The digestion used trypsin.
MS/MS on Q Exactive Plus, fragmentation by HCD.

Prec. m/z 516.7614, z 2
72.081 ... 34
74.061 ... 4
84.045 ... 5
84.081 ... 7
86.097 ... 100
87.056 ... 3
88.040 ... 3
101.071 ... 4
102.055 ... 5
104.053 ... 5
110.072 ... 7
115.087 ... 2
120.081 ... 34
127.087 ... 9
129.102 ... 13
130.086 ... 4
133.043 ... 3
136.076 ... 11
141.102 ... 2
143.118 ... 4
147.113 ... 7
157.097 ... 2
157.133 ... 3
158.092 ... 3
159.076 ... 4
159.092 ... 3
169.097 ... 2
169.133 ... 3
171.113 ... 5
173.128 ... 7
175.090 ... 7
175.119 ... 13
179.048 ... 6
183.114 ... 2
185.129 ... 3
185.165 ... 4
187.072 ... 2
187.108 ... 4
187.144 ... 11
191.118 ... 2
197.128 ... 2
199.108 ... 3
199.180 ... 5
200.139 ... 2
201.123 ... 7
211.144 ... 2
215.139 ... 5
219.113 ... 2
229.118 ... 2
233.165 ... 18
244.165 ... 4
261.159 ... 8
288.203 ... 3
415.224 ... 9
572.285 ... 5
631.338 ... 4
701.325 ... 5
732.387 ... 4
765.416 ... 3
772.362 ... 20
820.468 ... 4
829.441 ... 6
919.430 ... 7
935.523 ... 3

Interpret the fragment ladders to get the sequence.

In neutral form, the 2+ precursor at m/z 516.7614 has a mass of 1031.508 Da.

y ladder, read from the C-terminal end, beginning with water plus a proton (19.018):
y1 175.119: +156.101 = R
y ion 572.285: +397.166 = a stretch that the mass alone does not identify
y ion 701.325: +129.040 = E
y ion 772.362: +71.037 = A
y ion 919.430: +147.068 = F
MH+ - last y ion: 113.09 = L/I

Reading, N- to C-terminus: LFAE[397.166]R (unresolved stretches are given as masses). L stands for leucine or isoleucine, which have the same mass.

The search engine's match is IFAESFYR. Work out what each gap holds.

Gap 397.166 -> SFY (397.164)
The whole peptide comes to 1031.508 Da, against 1031.508 measured.

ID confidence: firm
Annotated peaks: 175.119 (y1); 572.285 (y4); 701.325 (y5); 772.362 (y6); 919.430 (y7); 261.159 (b2); 158.092 (y1-NH3); 233.165 (a2); 191.118 (internal FA-CO); 219.113 (internal FA); 84.045 (Imm-E-H2O); 86.097 (Imm-L/I); 102.055 (Imm-E); 120.081 (Imm-F); 136.076 (Imm-Y)